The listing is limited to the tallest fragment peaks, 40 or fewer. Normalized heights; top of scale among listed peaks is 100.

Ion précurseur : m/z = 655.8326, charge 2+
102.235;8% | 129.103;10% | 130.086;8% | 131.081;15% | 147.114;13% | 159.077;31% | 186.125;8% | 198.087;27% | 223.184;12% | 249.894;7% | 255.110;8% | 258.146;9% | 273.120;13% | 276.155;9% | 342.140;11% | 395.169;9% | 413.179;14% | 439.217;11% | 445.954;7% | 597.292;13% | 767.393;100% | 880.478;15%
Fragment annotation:
- y7, 767.393
- b2, 159.077
- b3-H2O, 198.087
- y8, 880.478
- a2, 131.081
- b6-H2O, 413.179
- y5, 597.292
- b4, 273.120
- y1, 147.114
- y3, 439.217
- y1-H2O, 129.103
- y2, 276.155
- y2-H2O, 258.146
- y1-NH3, 130.086
- b4-H2O, 255.110
ID: ASGGGTILGGTYEK
Match confidence: 0.98
PTMs: none
Chemical formula: C56H91N15O21
Calculated monoisotopic mass: 1309.6514 Da
Share of listed intensity explained: 83%
Bonds covered: 8 of 13
Neutral mass: 1309.651 Da
Order not shown by the fragments: A1-S2, G5-T6, L8-G9, G10-T11

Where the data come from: The sample was taken from Verticillium dahliae JR2. Mycelium grown 5 days in potato dextrose medium; protein extraction, GFP-Trap agarose pull-down, chloroform-methanol extraction, trypsin digest with RapiGest, StageTip cleanup; nanoLC-MS/MS on Q Exactive HF (HCD), MaxQuant/Perseus label-free analysis. Experimental condition: strain: JR2; material: mycelium; medium: potato dextrose medium; time: 5 days growth; extract: GFP-Trap pull-down eluate. Digest: trypsin. The instrument in this experiment was Q Exactive HF. Fragments with a clear isotope pattern were recalculated as singly charged ions.